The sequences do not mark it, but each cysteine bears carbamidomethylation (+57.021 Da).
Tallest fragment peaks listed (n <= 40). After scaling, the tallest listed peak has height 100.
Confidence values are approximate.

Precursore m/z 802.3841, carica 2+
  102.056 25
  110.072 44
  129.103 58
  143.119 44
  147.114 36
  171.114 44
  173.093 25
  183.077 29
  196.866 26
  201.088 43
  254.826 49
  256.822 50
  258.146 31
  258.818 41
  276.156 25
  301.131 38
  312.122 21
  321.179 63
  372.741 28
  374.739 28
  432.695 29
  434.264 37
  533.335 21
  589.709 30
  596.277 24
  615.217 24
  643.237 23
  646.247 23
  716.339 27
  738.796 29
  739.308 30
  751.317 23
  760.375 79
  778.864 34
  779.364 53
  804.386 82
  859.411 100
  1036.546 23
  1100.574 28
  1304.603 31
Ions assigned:
mz,ion
102.056,a1
110.072,imm(H)
129.103,y1-H2O
147.114,y1
173.093,a2
183.077,b2-H2O
201.088,b2
312.122,b3-H2O
321.179,y3
434.264,y4
533.335,y5
1100.574,y10
Ranked matches:
* EAESSTQSNHVISSK (prob. 90%)
Mods: none
Chemical formula: C64H106N20O28
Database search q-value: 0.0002
From protein: threonine--tRNA ligase (MST1, A0A1D8PCV0)
Order not shown by the fragments: E1-A2, E3-S5, T6-H10

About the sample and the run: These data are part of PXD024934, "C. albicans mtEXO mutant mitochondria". The specimen is from Candida albicans. Conditions of this sample: material: isolated mitochondria; extract: FASP trypsin digest. Protein digestion was performed with trypsin. The measurements used LTQ Orbitrap Elite as the mass spectrometer and HCD for fragmentation.